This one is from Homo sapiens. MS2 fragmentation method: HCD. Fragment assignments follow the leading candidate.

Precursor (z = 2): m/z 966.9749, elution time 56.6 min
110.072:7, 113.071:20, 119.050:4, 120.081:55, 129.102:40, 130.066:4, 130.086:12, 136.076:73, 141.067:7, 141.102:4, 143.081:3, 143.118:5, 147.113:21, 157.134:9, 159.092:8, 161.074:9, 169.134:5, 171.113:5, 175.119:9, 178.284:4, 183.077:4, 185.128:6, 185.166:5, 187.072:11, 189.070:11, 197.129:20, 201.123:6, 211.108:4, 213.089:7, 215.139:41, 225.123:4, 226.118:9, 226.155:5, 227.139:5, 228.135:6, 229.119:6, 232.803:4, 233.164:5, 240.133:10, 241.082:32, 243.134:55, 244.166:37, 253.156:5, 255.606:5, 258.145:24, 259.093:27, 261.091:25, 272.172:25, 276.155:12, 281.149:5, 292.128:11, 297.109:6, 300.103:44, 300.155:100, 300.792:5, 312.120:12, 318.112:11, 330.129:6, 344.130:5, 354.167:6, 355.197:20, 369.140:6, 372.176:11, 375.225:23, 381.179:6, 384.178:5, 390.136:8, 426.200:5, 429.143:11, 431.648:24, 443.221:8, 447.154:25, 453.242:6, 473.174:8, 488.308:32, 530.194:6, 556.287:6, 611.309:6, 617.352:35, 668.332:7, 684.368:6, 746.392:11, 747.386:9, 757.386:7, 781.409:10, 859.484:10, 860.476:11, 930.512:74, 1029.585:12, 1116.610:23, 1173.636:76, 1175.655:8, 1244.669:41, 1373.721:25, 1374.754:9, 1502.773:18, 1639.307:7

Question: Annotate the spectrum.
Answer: 129.102 y1-H2O, 130.086 y1-NH3, 143.118 int. VA-CO, 147.113 y1, 157.134 int. AL-CO, 161.074 int. GM-CO, 171.113 int. VA, 185.128 int. AL, 187.072 int. EG, 189.070 int. GM, 201.123 int. VE-CO, 211.108 int. VE-H2O, 215.139 a2, 225.123 b2-H2O, 229.119 int. VE, 241.082 int. EE-H2O, 243.134 b2, 258.145 y2-H2O, 259.093 int. EE, 261.091 int. ME, 276.155 y2, 300.103 int. EGM-H2O, 300.155 b3, 312.120 int. EEA-H2O, 318.112 int. EGM, 330.129 int. EEA, 354.167 int. LEE-H2O, 372.176 int. LEE, 375.225 y3, 390.136 int. MEE, 447.154 int. EGME, 488.308 y4, 617.352 y5, 746.392 y6, 859.484 y7, 930.512 y8, 1029.585 y9, 1116.610 y10, 1173.636 y11, 1244.669 y12, 1373.721 y13, 1502.773 y14

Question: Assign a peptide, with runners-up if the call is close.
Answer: IEGMEEAGSVALEELVEK
Chance of being right: 99%
Competing matches: n/a